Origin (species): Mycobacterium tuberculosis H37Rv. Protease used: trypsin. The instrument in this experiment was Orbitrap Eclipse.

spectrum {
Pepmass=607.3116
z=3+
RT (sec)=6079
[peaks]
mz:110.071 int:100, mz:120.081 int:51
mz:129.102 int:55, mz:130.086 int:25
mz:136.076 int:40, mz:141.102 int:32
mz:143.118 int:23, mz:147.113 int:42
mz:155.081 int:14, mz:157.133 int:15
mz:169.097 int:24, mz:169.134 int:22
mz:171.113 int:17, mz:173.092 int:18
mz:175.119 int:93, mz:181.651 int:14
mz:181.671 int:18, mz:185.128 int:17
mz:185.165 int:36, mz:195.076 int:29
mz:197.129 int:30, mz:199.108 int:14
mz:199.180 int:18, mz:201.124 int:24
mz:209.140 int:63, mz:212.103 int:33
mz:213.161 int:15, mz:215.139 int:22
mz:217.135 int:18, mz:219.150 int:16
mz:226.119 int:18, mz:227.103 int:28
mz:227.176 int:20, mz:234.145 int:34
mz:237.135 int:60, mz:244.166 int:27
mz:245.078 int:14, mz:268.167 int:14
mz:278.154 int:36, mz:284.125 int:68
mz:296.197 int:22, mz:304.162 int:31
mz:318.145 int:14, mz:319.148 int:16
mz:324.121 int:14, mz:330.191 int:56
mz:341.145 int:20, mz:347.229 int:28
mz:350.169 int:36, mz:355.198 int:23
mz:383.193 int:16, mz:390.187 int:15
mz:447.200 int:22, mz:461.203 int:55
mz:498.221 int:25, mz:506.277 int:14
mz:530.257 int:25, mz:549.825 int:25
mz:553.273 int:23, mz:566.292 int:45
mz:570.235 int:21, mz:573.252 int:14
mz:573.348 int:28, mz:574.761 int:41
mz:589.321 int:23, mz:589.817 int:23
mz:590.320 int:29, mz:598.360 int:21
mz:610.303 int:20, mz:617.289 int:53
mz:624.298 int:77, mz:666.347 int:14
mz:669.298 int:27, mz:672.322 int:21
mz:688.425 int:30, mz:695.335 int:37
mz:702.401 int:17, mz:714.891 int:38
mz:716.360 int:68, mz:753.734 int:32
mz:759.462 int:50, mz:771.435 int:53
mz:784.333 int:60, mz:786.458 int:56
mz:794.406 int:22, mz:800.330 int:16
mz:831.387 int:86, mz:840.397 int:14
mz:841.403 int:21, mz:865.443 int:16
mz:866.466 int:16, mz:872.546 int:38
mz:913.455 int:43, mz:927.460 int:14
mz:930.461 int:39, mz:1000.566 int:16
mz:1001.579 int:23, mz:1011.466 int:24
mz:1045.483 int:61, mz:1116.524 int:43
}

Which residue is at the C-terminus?
The residue is lysine (K).

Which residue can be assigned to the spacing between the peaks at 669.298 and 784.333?
Taking the difference yields 115.035, in agreement with aspartate (D), residue mass 115.027.

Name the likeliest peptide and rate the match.
HVMSDVDHIGGVPVVMK (99%)

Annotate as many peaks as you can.
110.071 immonium H, 129.102 y_1-H2O, 130.086 y_1-NH3, 147.113 y_1, 209.140 a_2, 237.135 b_2, 278.154 y_2, 296.197 VPV internal, 350.169 b_3-H2O, 461.203 b_8(2+), 570.235 b_5, 573.348 y_5, 574.761 b_11(2+), 624.298 b_12(2+), 669.298 b_6, 784.333 b_7, 786.458 y_8
Probably co-isolated: LGPNMTPELAVEYVER, 3+, precursor 606.64. Ions: 171.113 b_2, 175.119 y_1, 268.167 b_3, 304.162 y_2, 566.292 y_4, 695.335 y_5, 794.406 y_6, 840.397 b_8, 865.443 y_7